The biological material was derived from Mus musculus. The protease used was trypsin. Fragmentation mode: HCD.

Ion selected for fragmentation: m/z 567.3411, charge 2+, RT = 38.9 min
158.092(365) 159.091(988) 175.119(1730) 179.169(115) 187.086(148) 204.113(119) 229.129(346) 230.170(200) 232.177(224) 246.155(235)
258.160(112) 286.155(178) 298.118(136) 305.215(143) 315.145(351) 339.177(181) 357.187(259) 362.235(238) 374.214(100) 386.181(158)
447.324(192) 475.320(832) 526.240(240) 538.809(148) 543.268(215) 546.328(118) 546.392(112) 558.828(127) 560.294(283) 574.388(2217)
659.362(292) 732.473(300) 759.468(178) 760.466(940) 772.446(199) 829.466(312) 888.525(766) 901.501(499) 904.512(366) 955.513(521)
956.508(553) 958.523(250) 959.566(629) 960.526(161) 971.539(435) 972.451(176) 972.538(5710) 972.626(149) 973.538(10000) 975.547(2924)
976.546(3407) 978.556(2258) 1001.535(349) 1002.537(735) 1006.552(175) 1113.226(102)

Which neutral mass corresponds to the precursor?
1132.668 Da [(m/z − 1.00728) × 2].

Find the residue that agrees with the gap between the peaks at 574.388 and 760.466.
Here the gap is 186.078, a match for tryptophan (W) with its residue mass of 186.079.

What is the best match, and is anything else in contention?
[+304.2071]-GIVWQAR [very strong]

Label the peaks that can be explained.
574.388 [b3] | 175.119 [y1] | 159.091 [imm. W] | 760.466 [b4] | 475.320 [b2] | 888.525 [b5] | 959.566 [b6] | 158.092 [y1-17] | 229.129 [y2-17] | 732.473 [a4] | 659.362 [y5] | 560.294 [y4] | 357.187 [y3-17] | 362.235 [b1] | 246.155 [y2] | 543.268 [y4-17] | 772.446 [y6] | 447.324 [a2] | 386.181 [internal-WQA] | 305.215 [tag ion] | 558.828 [parent-17^2+] | 546.392 [a3] | 374.214 [y3]

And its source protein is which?
Protein SERAC1 (Serac1, Q3U213), residues 89 to 95.

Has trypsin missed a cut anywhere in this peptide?
No missed sites.

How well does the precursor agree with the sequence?
The mass error is -0.1 ppm, as the calculated m/z is 567.3412.